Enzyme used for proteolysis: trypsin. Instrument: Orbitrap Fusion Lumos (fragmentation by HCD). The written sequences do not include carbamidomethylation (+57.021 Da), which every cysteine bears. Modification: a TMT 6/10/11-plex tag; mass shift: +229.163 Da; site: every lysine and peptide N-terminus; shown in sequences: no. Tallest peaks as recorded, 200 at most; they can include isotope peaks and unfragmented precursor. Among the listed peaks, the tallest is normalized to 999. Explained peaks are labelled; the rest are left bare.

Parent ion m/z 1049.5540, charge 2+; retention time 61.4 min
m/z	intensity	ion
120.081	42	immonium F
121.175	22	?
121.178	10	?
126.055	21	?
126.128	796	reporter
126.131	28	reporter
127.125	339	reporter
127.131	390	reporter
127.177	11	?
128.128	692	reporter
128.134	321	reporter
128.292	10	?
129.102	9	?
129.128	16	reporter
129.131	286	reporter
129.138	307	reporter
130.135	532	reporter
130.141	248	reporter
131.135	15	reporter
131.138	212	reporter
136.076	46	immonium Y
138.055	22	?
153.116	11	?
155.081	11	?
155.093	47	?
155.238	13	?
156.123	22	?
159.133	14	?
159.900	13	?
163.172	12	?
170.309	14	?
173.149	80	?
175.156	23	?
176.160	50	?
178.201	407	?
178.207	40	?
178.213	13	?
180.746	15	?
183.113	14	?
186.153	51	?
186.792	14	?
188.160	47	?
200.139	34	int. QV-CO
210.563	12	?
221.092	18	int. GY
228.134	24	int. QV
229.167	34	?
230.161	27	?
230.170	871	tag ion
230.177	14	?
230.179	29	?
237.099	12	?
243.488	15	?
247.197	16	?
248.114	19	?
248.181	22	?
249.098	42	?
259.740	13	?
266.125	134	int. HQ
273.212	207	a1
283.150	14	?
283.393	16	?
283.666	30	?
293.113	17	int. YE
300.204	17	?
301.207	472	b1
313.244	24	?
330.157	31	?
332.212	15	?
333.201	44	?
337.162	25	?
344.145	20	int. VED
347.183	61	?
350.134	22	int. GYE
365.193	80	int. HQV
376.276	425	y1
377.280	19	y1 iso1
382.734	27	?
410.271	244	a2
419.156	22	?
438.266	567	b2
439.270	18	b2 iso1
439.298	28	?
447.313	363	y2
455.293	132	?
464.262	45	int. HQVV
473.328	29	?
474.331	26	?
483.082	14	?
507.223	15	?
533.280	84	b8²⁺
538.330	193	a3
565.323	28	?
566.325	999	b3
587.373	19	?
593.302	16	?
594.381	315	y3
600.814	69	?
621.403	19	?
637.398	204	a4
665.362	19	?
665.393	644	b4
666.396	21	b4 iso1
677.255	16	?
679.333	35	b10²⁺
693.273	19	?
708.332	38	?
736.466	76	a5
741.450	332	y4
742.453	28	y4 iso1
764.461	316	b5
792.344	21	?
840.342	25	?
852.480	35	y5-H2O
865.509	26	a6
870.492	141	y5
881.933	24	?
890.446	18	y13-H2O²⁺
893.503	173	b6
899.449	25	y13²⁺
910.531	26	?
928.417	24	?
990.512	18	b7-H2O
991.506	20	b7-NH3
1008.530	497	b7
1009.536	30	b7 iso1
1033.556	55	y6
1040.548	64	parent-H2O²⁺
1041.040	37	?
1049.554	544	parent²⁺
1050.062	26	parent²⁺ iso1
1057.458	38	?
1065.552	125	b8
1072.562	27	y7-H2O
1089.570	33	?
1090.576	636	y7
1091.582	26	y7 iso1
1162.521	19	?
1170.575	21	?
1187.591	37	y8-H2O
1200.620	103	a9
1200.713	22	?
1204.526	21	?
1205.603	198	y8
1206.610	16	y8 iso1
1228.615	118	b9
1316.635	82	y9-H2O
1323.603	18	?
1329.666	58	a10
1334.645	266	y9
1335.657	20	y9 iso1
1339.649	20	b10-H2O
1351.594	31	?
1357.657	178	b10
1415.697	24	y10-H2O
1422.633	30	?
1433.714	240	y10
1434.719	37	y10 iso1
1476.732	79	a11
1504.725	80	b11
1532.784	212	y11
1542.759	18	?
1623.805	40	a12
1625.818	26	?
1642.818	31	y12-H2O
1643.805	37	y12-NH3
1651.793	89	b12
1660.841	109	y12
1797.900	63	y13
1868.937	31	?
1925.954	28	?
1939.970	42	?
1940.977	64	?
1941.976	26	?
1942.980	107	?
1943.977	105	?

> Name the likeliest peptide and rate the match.
AHQVVEDGYEFFAK
Estimated probability: 99%

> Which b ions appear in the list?
b1, b2, b3, b4, b5, b6, b7, b8, b9, b10, b11 and b12.

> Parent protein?
Serine/threonine-protein phosphatase PP1-alpha catalytic subunit (Ppp1ca, P62137), residues 247 to 260 (other genes whose proteins hold it: 2).

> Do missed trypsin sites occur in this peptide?
The peptide contains none.